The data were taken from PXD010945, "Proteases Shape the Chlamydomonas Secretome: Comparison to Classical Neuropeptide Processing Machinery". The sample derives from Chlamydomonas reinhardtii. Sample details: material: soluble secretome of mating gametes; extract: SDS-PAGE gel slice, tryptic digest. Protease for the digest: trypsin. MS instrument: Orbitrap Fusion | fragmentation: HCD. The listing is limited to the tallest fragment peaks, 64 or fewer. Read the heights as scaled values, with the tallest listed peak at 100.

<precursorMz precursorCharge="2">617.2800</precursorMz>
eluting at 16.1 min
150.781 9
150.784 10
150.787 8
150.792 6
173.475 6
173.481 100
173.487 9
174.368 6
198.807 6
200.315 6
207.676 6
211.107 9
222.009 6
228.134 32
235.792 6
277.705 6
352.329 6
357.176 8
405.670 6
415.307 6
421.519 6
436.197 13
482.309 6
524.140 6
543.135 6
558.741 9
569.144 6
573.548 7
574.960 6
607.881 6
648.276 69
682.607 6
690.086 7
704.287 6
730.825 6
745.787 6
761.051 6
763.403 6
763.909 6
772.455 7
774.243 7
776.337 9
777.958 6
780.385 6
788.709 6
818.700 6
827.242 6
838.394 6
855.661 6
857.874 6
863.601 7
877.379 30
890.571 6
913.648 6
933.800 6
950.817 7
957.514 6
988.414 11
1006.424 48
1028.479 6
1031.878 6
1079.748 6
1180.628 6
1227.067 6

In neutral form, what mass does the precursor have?
A neutral mass of 1232.545 Da follows from (m/z − 1.00728) × 2.

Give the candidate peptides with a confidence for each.
  VQETQPDC[+57.0215]TR, probability 0.99

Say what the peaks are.
  436.197 y_3
  648.276 y_5
  776.337 y_6
  877.379 y_7
  1006.424 y_8
  228.134 b_2
  357.176 b_3
  988.414 y_8-H2O
  558.741 y_9-H2O++
  211.107 b_2-NH3

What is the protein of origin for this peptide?
Ubiquitin receptor RAD23 (CHLRE_08g366400v5, A0A2K3DGX6), residues 30 to 39.

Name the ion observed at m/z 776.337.
The ion y_6 gives the peak at m/z 776.337; it corresponds to the last 6 residues (QPDCTR), charge 1+.

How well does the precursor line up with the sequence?
Theoretical m/z = 617.2801, thus error = -0.1 ppm.

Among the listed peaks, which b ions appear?
b2 and b3.